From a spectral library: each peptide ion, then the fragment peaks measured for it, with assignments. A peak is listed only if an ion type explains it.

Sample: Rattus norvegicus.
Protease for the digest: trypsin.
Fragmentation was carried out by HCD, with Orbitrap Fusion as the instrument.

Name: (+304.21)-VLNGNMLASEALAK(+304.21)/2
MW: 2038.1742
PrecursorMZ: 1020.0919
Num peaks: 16
305.214 61 intact tag
376.288 26 a1
404.282 52 b1
451.320 100 y1
517.367 18 b2
522.357 24 y2
631.410 9 b3
635.440 12 y3
706.477 11 y4
802.473 15 b5
922.552 8 y6
933.514 9 b6
993.588 9 y7
1046.598 12 b7
1117.634 7 b8
1404.746 7 b11
Reliability: 99%

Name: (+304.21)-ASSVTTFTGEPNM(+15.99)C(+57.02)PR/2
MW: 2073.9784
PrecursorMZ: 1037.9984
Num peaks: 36
175.119 6 y1
255.145 13 y2-NH3
272.172 18 y2
305.214 13 intact tag
348.257 17 a1
359.138 3 internal-PNM(+15.99)
376.251 32 b1
415.175 8 y3-NH3
432.202 7 y3
463.283 17 b2
515.238 4 y4-CH4SO
522.320 7 a3
532.305 5 b3-H2O
550.315 22 b3
621.388 10 a4
631.373 5 b4-H2O
649.384 19 b4
726.335 46 y6-CH4SO
750.431 15 b5
790.333 13 y6
833.468 7 b6-H2O
851.478 10 b6
912.399 10 y8-CH4SO
980.536 5 b7-H2O
998.547 7 b7
1005.996 100 precursor-CH4SO++
1013.446 7 y9-CH4SO
1099.596 5 b8
1156.613 4 b9
1160.514 10 y10-CH4SO
1261.560 9 y11-CH4SO
1285.659 11 b10
1362.609 16 y12-CH4SO
1461.678 5 y13-CH4SO
1548.712 3 y14-CH4SO
1635.740 9 y15-CH4SO
Reliability: 99%

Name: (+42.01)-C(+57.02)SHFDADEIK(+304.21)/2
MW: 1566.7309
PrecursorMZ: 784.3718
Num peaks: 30
120.081 6 immonium F
197.103 51 internal-SH-CO
203.048 6 b1
225.098 31 internal-SH
257.140 16 internal-HF-CO
285.135 10 internal-HF
305.214 36 intact tag
372.166 6 internal-SHF
399.144 44 a3
400.161 8 internal-HFD
409.129 30 b3-H2O
427.139 76 b3
451.320 100 y1
487.192 6 internal-SHFD
546.212 19 a4
564.404 34 y2
574.208 21 b4
639.836 9 y8++
675.437 9 y3-H2O
689.234 47 b5
693.446 32 y3
760.271 13 b6
808.474 13 y4
875.298 19 b7
879.509 21 y5
986.335 6 b8-H2O
994.536 30 y6
1004.340 21 b8
1117.424 7 b9
1141.604 19 y7
Reliability: 99%

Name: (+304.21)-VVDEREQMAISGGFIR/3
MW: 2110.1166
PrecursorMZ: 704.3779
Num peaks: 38
120.081 15 immonium F
158.092 6 y1-NH3
175.119 40 y1
245.077 3 internal-DE
271.176 10 y2-NH3
286.151 3 internal-ER
288.203 4 y2
305.214 7 intact tag
349.150 3 internal-SGGF
376.288 6 a1
404.282 16 b1
418.244 3 y3-NH3
452.264 3 b5++
492.293 2 y4
503.351 8 b2
508.272 4 b6-NH3++
549.314 7 y5
618.378 41 b3
619.319 2 y6-NH3
636.346 17 y6
646.334 4 b8++
674.345 3 y12-NH3++
681.853 8 b9++
682.858 22 y12++
738.374 13 y13-H2O++
747.379 100 y13++
749.430 10 y7
820.467 16 y8
838.933 17 b13++
854.427 4 y15++
886.495 3 b5-NH3
912.467 5 b14++
951.507 10 y9
1015.536 3 b6-NH3
1079.565 8 y10
1208.607 8 y11
1591.752 3 y14-NH3
1690.821 2 y15-NH3
Reliability: 99%

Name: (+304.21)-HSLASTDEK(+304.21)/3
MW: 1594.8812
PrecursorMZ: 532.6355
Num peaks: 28
159.077 6 internal-AS
171.077 12 internal-ST-H2O
173.129 13 internal-SL-CO
189.088 6 internal-ST
201.124 4 internal-SL
217.082 18 internal-TD
221.641 97 b1++
256.151 64 b2-H2O++
265.157 100 b2++
305.215 31 intact tag
312.694 27 b3-H2O++
321.699 24 b3++
357.217 5 b4++
414.278 22 a1
442.274 66 b1
451.321 58 y1
501.311 12 a2
511.296 40 b2-H2O
529.306 68 b2
562.354 19 y2-H2O
580.364 28 y2
614.396 6 a3
624.380 5 b3-H2O
642.390 14 b3
695.390 24 y3
713.428 6 b4
796.440 5 y4
883.472 6 y5
Reliability: 99%